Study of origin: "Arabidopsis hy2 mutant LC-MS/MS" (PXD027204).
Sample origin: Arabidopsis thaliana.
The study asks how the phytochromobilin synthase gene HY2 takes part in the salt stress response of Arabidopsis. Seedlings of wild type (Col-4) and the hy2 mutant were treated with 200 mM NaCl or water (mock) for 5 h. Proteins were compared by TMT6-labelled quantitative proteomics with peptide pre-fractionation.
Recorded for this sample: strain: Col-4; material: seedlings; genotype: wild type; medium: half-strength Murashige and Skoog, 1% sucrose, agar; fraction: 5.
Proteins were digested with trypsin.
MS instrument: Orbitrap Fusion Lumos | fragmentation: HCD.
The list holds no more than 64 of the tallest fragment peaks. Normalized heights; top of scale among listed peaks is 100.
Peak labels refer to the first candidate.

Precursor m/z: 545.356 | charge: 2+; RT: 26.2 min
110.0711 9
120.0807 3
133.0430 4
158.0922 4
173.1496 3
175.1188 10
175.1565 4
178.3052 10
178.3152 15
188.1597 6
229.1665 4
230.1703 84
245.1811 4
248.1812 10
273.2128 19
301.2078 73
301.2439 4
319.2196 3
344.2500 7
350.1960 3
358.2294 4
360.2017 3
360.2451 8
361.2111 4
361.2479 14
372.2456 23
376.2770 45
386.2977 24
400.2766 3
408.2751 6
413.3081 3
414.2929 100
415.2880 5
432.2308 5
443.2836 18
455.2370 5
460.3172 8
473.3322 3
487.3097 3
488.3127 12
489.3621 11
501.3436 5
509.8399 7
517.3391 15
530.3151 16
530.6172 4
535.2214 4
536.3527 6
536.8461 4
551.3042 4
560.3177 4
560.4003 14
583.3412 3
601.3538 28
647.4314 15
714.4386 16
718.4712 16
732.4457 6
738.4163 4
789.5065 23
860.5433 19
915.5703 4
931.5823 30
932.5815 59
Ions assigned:
y1 376.28
y2 489.36
y3 560.40
y4 647.43
y5 718.47
y6 789.51
b1 301.21
b2 372.25
b3 443.28
b4 530.32
b5 601.35
b6 714.44
b5-H2O 583.34
a1 273.21
a2 344.25
a3 415.29
parent-H2O²⁺ 536.35
parent-NH3²⁺ 536.85
tag ion 230.17
Best candidate: (+229.16)-AAASAIK(+229.16)
Match probability: 0.99
Mods: a TMT 6/10/11-plex tag on the N-terminus and a TMT 6/10/11-plex tag on K7; Bonds covered: 6 of 6; Observed mass: 1088.697 Da